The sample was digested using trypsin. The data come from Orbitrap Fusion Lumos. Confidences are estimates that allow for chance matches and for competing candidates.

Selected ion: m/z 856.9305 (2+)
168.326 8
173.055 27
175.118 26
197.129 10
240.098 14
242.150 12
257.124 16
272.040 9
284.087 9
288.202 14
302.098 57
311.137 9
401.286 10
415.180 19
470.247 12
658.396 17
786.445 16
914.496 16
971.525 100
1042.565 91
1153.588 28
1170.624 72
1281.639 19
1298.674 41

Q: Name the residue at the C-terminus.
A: Arginine [R].

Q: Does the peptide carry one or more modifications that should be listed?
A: Negative.

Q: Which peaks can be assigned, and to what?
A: b2 = 173.055, y1 = 175.118, int(LQ) = 242.150, int(QQ) = 257.124, b3-H2O = 284.087, y2 = 288.202, b3 = 302.098, y3 = 401.286, b4 = 415.180, y6 = 786.445, y7 = 914.496, y8 = 971.525, y9 = 1042.565, y10-NH3 = 1153.588, y10 = 1170.624, y11-NH3 = 1281.639, y11 = 1298.674

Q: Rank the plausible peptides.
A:
1. GDELQQAGQQEQLLR [very strong]

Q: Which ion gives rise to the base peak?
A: Identity of m/z 971.525: y8 - the last 8 residues (GQQEQLLR), charge 1+.

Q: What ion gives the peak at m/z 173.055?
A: m/z 173.055 is b2: the first 2 residues (GD), charge 1+.

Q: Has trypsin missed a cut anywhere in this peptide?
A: None were missed.